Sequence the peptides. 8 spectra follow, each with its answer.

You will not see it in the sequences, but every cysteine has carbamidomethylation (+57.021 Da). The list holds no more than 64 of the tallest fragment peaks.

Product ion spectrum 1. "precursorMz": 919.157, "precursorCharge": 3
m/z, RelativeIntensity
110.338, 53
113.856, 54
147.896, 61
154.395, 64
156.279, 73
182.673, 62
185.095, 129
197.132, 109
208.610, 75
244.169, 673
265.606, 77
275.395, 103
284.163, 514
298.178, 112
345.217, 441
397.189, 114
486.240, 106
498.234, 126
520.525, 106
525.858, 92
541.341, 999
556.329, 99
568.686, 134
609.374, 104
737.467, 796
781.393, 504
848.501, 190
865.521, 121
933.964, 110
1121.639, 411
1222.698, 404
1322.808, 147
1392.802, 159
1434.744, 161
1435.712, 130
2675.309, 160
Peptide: SPVPGQSQPNGQSVAVTGAQQPVPVTPK
Confidence in the match: probable
Formula: C119H195N35O40; Intensity explained: 75%; From protein: Transcription factor E2F8 (E2F8, A0AVK6)
Annotation: 541.34 is y5 | 737.47 is y7 | 244.17 is y2 | 284.16 is b3 | 781.39 is b8 | 345.22 is y3 | 1121.64 is y11 | 1222.70 is y12 | 848.50 is y8-NH3 | 1392.80 is y14 | 185.10 is b2 | 498.23 is int PGQSQ | 865.52 is y8 | 397.19 is int QPNG | 298.18 is int PVT | 197.13 is int PV

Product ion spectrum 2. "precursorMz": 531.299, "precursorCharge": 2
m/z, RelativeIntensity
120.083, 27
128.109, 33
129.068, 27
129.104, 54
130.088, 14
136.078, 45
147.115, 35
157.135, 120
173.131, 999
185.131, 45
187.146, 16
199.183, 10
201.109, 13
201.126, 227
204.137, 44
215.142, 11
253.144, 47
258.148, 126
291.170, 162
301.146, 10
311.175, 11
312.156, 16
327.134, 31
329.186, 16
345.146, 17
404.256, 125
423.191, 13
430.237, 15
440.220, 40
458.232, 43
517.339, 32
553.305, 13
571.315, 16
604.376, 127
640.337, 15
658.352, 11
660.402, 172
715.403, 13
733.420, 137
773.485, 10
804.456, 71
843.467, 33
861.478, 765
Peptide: SLGAESILSGK
Confidence in the match: confident
Formula: C45H80N12O17; Intensity explained: 83%; From protein: Transcription factor E2F8 (E2F8, A0AVK6)
Annotation: 173.13 is a2 | 861.48 is y9 | 201.13 is b2 | 291.17 is y3 | 733.42 is y7 | 604.38 is y6 | 258.15 is b3 | 404.26 is y4 | 804.46 is y8 | 129.10 is y1-H2O | 204.14 is y2 | 458.23 is b5 | 440.22 is b5-H2O | 147.12 is y1 | 843.47 is y9-H2O | 517.34 is y5 | 129.07 is int GA | 345.15 is int GAES | 329.19 is b4 | 640.34 is b7-H2O | 430.24 is a5 | 130.09 is y1-NH3 | 715.40 is y7-H2O | 658.35 is b7 | 311.18 is b4-H2O

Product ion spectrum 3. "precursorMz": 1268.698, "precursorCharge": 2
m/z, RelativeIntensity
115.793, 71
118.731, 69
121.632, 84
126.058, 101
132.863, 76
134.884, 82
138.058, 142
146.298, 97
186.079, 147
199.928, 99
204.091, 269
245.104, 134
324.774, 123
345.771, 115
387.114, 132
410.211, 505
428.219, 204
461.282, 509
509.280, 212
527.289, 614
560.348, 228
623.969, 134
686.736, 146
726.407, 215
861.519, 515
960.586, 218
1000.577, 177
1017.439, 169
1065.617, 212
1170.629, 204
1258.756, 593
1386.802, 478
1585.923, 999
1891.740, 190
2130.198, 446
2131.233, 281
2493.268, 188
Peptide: (ac)-VHKSGTVTVAQQAQVVTTVVGGVTK
Confidence in the match: probable
Formula: C110H190N32O36; Intensity explained: 46%; From protein: Host cell factor 1 (HCFC1, P51610)
Annotation: 1585.92 is y16 | 1258.76 is y13 | 861.52 is y9 | 461.28 is y5 | 1386.80 is y14 | 2130.20 is y22 | 560.35 is y6 | 960.59 is y10 | 1065.62 is y22++

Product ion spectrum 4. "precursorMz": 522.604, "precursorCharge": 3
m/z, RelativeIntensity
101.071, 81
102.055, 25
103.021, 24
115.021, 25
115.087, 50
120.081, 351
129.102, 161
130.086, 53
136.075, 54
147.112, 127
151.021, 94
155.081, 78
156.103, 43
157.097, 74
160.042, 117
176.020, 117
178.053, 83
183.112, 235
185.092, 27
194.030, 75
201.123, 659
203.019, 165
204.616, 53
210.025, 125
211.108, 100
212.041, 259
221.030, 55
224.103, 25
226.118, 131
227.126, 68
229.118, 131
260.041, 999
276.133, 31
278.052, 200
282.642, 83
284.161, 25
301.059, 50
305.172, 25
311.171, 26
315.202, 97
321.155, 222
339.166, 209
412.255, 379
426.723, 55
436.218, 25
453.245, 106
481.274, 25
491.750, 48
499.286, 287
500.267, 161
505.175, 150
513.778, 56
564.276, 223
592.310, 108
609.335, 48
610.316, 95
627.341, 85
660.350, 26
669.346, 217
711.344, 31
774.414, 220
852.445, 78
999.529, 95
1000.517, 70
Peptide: Q(deam)VPGPSPQFQSPPAK
Confidence in the match: confident
Formula: C71H108N18O22; Intensity explained: 53%; From protein: Breast cancer anti-estrogen resistance protein 1 (BCAR1, P56945)
Annotation: 201.12 is a2 | 412.26 is y4 | 120.08 is F immonium | 499.29 is y5 | 564.28 is int PGPSPQ | 774.41 is y7 | 669.35 is y13++ | 339.17 is int PGPS | 129.10 is y1-H2O | 500.27 is y9++ | 229.12 is b2 | 226.12 is int PQ | 147.11 is y1 | 592.31 is y11++ | 211.11 is b2-H2O | 315.20 is y3 | 999.53 is y9 | 610.32 is y6-NH3 | 627.34 is y6 | 101.07 is Q immonium | 155.08 is int PG | 157.10 is int PS-CO | 130.09 is y1-NH3 | 609.34 is y6-H2O | 491.75 is y9-NH3++ | 276.13 is int QF | 185.09 is int PS | 102.06 is a1 | 436.22 is int PGPSP | 481.27 is y5-H2O | 305.17 is y6-H2O++

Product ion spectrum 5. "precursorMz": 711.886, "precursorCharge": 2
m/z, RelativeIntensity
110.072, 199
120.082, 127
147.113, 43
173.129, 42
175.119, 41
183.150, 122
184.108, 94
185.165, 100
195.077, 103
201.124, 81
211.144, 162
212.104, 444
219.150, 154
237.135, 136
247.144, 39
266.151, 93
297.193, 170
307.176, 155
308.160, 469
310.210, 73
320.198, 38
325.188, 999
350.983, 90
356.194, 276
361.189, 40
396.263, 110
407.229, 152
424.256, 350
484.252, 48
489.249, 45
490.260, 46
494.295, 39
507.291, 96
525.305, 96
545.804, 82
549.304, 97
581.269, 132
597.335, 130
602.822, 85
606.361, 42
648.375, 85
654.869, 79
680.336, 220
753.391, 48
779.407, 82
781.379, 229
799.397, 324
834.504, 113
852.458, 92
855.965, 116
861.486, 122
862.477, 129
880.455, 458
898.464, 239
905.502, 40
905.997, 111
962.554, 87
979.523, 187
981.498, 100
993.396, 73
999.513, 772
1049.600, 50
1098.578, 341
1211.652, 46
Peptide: NPLVTVSDLQHVT
Confidence in the match: confident
Formula: C62H103N17O21; Intensity explained: 71%; From protein: Proline-rich protein 11 (PRR11, Q96HE9)
Annotation: 325.19 is b3 | 999.51 is y9 | 308.16 is b3-NH3 | 880.46 is y8-H2O | 212.10 is b2 | 424.26 is b4 | 1098.58 is y10 | 799.40 is y7 | 356.19 is y3 | 898.46 is y8 | 781.38 is y7-H2O | 110.07 is H immonium | 297.19 is a3 | 211.14 is int PL | 307.18 is b3-H2O | 407.23 is b4-NH3 | 237.14 is int HV | 597.34 is y5 | 183.15 is int PL-CO | 396.26 is a4 | 195.08 is b2-NH3 | 981.50 is y9-H2O | 507.29 is b5-H2O | 525.31 is b5 | 184.11 is a2 | 602.82 is b11++ | 201.12 is y2-H2O | 654.87 is y12++ | 310.21 is int PLV | 484.25 is y4 | 606.36 is b6-H2O

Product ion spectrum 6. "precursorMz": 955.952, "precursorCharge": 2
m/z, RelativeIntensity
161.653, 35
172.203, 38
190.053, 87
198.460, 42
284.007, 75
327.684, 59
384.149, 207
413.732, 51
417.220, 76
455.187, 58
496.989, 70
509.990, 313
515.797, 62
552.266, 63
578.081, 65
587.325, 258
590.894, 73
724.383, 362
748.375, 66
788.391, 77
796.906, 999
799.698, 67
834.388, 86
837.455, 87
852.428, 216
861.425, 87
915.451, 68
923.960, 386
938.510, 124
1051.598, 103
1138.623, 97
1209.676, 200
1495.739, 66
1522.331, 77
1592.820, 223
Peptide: (ac)-M(ox)EPGGGDASLTLHGLQNR
Confidence in the match: confident
Formula: C78H127N25O29S; Intensity explained: 68%; From protein: GPI alpha-1,2-mannosyltransferase 3 (PIGB, Q92521)
Annotation: 796.91 is y16++ | 724.38 is y6 | 587.33 is y5 | 1592.82 is y16 | 852.43 is y17-H2O++ | 384.15 is int PGGGD | 1209.68 is y11 | 938.51 is y8 | 1051.60 is y9 | 1138.62 is y10 | 837.46 is y7 | 190.05 is b1 | 861.43 is y17++ | 788.39 is y16-NH3++ | 417.22 is y3 | 1495.74 is y15 | 748.38 is y15++ | 455.19 is int PGGGDA

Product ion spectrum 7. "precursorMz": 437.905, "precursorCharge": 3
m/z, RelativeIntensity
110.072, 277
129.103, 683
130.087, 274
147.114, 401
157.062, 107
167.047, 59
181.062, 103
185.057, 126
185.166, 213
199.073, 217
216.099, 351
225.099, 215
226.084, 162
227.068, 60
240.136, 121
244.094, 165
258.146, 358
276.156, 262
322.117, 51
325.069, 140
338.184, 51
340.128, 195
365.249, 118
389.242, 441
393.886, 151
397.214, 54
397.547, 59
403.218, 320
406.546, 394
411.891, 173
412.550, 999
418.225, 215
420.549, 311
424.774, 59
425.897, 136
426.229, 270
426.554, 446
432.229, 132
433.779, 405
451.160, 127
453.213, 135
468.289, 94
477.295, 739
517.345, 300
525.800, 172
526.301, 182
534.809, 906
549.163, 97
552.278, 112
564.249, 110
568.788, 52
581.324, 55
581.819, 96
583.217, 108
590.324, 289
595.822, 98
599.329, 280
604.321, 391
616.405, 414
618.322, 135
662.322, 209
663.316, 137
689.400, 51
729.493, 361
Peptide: NEDSHIVKIEK
Confidence in the match: confident
Formula: C56H94N16O20; Intensity explained: 56%; From protein: Urea transporter 2 (SLC14A2, Q15849)
Annotation: 534.81 is y9++ | 477.30 is y8++ | 129.10 is y1-H2O | 389.24 is y3 | 616.41 is y5 | 433.78 is y7++ | 147.11 is y1 | 729.49 is y6 | 258.15 is y2-H2O | 216.10 is a2 | 590.32 is y10-H2O++ | 599.33 is y10++ | 110.07 is H immonium | 130.09 is y1-NH3 | 276.16 is y2 | 225.10 is int SH | 340.13 is int DSH | 526.30 is y9-NH3++ | 525.80 is y9-H2O++ | 244.09 is b2 | 226.08 is b2-H2O | 453.21 is int DSHI | 432.23 is p-NH3+++ | 365.25 is y6++ | 583.22 is b5 | 468.29 is y8-H2O++ | 227.07 is b2-NH3 | 424.77 is y7-H2O++ | 322.12 is int DSH-H2O | 338.18 is int SHI

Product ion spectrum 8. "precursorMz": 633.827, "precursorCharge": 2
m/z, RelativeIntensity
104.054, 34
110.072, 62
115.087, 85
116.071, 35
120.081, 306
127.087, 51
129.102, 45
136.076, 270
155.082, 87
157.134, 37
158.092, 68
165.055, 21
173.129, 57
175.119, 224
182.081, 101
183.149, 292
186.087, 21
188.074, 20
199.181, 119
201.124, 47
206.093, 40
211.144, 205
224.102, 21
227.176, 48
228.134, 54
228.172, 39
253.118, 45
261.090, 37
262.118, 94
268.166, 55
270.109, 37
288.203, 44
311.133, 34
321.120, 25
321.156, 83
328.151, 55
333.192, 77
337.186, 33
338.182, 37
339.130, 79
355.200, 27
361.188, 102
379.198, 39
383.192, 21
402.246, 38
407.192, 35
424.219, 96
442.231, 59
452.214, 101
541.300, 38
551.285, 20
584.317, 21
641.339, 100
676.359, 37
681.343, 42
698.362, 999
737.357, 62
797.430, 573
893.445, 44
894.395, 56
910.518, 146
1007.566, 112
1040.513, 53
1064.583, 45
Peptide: SN(deam)GPLVGGFVYR
Confidence in the match: confident
Formula: C58H87N15O17; Intensity explained: 70%; From protein: Hedgehog-interacting protein (HHIP, Q96QV1)
Annotation: 698.36 is y6 | 797.43 is y7 | 120.08 is F immonium | 183.15 is int PL-CO | 136.08 is Y immonium | 175.12 is y1 | 211.14 is int PL | 910.52 is y8 | 1007.57 is y9 | 361.19 is int VGGF | 452.21 is b5-H2O | 641.34 is y5 | 262.12 is int GGF | 155.08 is int GP | 321.16 is y2-NH3 | 339.13 is b4-H2O | 158.09 is y1-NH3 | 268.17 is int GPL | 127.09 is int GP-CO | 1064.58 is y10 | 681.34 is y6-NH3 | 270.11 is int N(deam)GP | 338.18 is y2 | 584.32 is y4 | 383.19 is int N(deam)GPL | 551.29 is b6-H2O

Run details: The sample was obtained from Homo sapiens. Dissociation method: HCD.